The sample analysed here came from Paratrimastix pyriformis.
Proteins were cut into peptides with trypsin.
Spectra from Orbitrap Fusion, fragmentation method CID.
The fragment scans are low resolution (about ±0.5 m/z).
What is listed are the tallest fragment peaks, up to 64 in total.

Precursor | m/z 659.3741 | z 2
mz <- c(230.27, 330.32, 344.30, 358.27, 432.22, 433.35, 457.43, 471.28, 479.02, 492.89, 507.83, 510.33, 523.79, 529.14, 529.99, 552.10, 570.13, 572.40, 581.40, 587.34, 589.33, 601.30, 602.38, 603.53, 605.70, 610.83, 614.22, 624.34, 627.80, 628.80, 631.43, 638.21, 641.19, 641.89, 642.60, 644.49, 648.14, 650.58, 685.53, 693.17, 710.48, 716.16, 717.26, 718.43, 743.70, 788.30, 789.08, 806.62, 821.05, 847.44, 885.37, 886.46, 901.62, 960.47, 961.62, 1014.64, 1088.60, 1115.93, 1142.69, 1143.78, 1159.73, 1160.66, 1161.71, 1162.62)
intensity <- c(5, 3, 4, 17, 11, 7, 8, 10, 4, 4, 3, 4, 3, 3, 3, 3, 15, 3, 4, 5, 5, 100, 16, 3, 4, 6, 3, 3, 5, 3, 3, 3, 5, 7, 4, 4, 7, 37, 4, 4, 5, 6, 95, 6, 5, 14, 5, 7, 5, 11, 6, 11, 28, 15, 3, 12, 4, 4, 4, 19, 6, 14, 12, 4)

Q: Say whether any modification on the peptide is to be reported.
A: Yes, it is modified: a TMT 6/10/11-plex tag on the N-terminus.

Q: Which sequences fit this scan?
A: (+229.16)-QLMDALLER [very strong, 99%]

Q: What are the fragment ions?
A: [(330.32, "a1"), (358.27, "b1"), (471.28, "b2"), (601.30, "y5"), (650.58, "p-H2O++"), (717.26, "b4"), (718.43, "b4 M+1"), (788.30, "b5"), (847.44, "y7"), (901.62, "b6"), (960.47, "y8"), (961.62, "y8 M+1"), (1014.64, "b7"), (1143.78, "b8")]

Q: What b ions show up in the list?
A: b1, b2, b4, b5, b6, b7 and b8.

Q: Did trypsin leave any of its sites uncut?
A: No.

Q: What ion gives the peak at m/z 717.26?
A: m/z 717.26 is assigned as b4, that is, the first 4 residues (QLMD), charge 1+.